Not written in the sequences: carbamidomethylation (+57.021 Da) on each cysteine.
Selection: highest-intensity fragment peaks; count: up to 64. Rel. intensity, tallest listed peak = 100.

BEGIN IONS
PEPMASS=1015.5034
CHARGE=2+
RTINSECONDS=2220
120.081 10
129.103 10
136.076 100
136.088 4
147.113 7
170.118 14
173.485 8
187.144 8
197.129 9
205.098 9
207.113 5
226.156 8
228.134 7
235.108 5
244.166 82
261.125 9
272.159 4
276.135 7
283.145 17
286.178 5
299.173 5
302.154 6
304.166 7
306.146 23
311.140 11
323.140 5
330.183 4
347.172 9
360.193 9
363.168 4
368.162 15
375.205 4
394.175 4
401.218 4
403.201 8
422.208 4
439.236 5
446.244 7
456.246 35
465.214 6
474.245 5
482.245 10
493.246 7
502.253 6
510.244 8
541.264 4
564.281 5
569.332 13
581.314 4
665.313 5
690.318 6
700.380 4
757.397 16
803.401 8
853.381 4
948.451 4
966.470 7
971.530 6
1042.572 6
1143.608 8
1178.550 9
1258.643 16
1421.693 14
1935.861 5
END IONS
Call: AAYFGVYDTAK(+86.04)GMLPDPK [very likely, 90%]
Mods: hydroxyisobutyrylation on K11
Formula: C94H140N20O28S
Error: +2.7 ppm
Intensity explained: 70%
Bonds covered: 13 of 17
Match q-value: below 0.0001
Protein: ADP/ATP translocase 1 (Slc25a4, P48962)
Position in protein: 189-206
Observed mass: 2028.992 Da
Explained peaks: F immonium at 120.081, y1-H2O at 129.103, Y immonium at 136.076, y1 at 147.113, internal FG at 205.098, internal AY-CO at 207.113, y2-H2O at 226.156, internal AY at 235.108, y2 at 244.166, internal K(+86.04)G at 272.159, internal YF-CO at 283.145, internal AK(+86.04) at 286.178, internal GML at 302.154, internal FGV at 304.166, b3 at 306.146, internal YF at 311.140, internal YFG at 368.162, internal K(+86.04)GM at 403.201, y4 at 456.246, a5 at 482.245, internal DTAK(+86.04) at 502.253, b5 at 510.244, y5 at 569.332, y6 at 700.380, y7 at 757.397, y8 at 971.530, y9 at 1042.572, y10 at 1143.608, y11 at 1258.643, y12 at 1421.693

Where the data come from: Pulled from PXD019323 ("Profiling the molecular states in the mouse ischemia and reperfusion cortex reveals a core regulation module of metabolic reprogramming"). The sample material stems from Mus musculus. The study examines how lactate accumulating during the ischemia stage of ischemic stroke affects brain injury through protein lysine lactylation. Label-free proteome and lactylproteome profiling compared mouse ischemic cortex from sham mice, mice after 6 h ischemia, and mice after 1.5 h ischemia plus 24 h reperfusion, with three replicates per group. The digest was prepared with trypsin. Precursors were fragmented using HCD; instrument: Q Exactive Plus.